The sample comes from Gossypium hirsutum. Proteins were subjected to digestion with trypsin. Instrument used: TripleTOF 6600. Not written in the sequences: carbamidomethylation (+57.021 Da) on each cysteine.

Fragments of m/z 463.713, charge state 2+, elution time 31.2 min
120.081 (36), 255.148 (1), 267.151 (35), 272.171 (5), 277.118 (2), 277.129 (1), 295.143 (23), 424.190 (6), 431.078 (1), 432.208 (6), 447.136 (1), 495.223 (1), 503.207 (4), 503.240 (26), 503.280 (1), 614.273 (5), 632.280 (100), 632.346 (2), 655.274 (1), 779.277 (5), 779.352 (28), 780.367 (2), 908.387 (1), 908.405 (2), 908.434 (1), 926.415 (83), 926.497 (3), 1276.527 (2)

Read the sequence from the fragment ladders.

The precursor ion at m/z 463.713 carries charge 2+, so its neutral mass is 925.411 Da.

y series from the C-terminal end, starting value H2O + H+ (19.018):
y2 272.171: +253.153 = a gap that could be P + R
y3 432.208: +160.037 = C(+57.02)
y4 503.240: +71.032 = A
y5 632.280: +129.040 = E
y6 779.352: +147.072 = F
What is left from the last y ion to MH+: 147.07 = F

Reading from the N-terminal end, the b series starts at a proton (1.007):
b2 295.143: +294.136 = possibly F + F
b3 424.190: +129.047 = E
b4 495.223: +71.033 = A
Mass difference, last b ion to MH+ minus H2O: 413.19 = a stretch of undetermined residues

What the steps support is FFEAC<253.153>; they leave the rest open.

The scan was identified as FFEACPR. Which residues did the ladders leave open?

Gap 253.153 -> PR (253.154)
Its calculated mass is 925.412 Da, and the precursor gives 925.411.

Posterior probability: 0.99
Annotated peaks: 120.081 immonium F; 255.148 y2-NH3; 267.151 a2; 272.171 y2; 277.118 FE internal; 277.129 b2-H2O; 295.143 b2; 424.190 b3; 432.208 y3; 495.223 b4; 503.240 y4; 614.273 y5-H2O; 632.280 y5; 779.352 y6; 926.415 p